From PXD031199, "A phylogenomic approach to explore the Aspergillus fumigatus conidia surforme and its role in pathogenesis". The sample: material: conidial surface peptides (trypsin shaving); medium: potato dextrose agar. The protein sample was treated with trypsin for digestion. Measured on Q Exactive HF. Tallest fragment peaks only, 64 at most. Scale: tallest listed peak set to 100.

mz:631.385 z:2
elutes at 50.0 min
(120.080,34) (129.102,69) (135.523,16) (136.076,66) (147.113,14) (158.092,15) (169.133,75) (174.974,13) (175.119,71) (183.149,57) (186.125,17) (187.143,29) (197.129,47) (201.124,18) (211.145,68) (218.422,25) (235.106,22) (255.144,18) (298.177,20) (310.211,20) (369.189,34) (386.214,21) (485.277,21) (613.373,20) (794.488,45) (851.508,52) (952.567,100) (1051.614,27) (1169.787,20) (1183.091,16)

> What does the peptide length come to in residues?
It contains 12 residues.

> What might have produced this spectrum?
LPVTGPLVVPNR
Match confidence: firm, 99%

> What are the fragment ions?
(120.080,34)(?) (129.102,69)(?) (135.523,16)(?) (136.076,66)(?) (147.113,14)(?) (158.092,15)(y1-NH3) (169.133,75)(PV-CO internal) (174.974,13)(?) (175.119,71)(y1) (183.149,57)(a2) (186.125,17)(?) (187.143,29)(?) (197.129,47)(PV internal) (201.124,18)(VT internal) (211.145,68)(b2) (218.422,25)(?) (235.106,22)(?) (255.144,18)(?) (298.177,20)(PVT internal) (310.211,20)(b3) (369.189,34)(y3-NH3) (386.214,21)(y3) (485.277,21)(y4) (613.373,20)(?) (794.488,45)(y7) (851.508,52)(y8) (952.567,100)(y9) (1051.614,27)(y10) (1169.787,20)(?) (1183.091,16)(?)

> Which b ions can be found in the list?
b2 and b3.

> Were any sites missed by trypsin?
None.

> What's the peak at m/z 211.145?
The peak at m/z 211.145 is assigned to b2, which represents the first 2 residues (LP), charge 1+.